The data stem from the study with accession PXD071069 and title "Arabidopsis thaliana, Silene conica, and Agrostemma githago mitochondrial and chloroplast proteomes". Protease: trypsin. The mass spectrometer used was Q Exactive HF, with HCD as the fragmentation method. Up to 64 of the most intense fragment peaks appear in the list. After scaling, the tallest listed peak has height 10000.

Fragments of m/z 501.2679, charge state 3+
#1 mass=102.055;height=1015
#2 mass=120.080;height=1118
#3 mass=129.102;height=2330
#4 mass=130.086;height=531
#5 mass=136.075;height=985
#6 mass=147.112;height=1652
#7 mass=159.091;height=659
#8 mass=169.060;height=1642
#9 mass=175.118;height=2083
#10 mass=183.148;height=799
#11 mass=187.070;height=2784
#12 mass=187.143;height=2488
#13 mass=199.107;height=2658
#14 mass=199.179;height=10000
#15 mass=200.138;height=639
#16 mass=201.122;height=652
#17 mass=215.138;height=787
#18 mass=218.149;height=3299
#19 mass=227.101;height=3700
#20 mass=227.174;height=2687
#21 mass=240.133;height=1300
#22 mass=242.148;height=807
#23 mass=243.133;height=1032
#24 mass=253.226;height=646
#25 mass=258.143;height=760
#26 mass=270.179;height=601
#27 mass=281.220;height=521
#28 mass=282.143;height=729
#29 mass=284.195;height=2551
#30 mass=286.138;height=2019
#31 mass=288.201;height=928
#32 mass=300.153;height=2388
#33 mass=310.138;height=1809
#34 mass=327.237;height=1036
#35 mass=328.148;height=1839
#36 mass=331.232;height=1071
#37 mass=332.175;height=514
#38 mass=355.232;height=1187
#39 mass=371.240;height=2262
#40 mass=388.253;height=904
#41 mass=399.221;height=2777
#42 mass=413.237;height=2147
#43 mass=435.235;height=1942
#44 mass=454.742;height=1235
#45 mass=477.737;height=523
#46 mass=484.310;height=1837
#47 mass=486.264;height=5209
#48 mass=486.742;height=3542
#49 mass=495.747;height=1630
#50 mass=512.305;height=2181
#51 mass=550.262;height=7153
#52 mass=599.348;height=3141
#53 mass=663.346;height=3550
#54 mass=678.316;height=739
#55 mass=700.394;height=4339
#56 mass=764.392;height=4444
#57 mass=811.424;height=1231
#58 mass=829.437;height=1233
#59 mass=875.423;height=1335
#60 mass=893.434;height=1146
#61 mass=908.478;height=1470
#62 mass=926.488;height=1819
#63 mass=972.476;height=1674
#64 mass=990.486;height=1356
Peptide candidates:
  LIEGVPETLDM(+15.99)LR [99%]
Modifications: oxidation on M11
Formula: C65H112N16O22S
Monoisotopic mass: 1500.7858 Da
Precursor mass error: -2.6 ppm
Cleavages seen: 10 of 12
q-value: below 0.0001
Neutral mass: 1500.782 Da
Annotation: y1 (175.118), y2 (288.201), y3 (435.235), y4 (550.262), y5 (663.346), y5++ (332.175), y6 (764.392), y7 (893.434), y8 (990.486), y8++ (495.747), b2 (227.174), b4 (413.237), b5 (512.305), y3-CH4SO (371.240), y4-CH4SO (486.264), y5-CH4SO (599.348), y6-CH4SO (700.394), y7-CH4SO (829.437), y7-H2O (875.423), y8-CH4SO (926.488), y8-H2O (972.476), y8-H2O++ (486.742), a2 (199.179), a5 (484.310), int. IEG-H2O (282.143), int. EGV (286.138), int. IEG (300.153), int. PET-H2O (310.138), int. PET (328.148), int. IEGV (399.221), E immonium (102.055)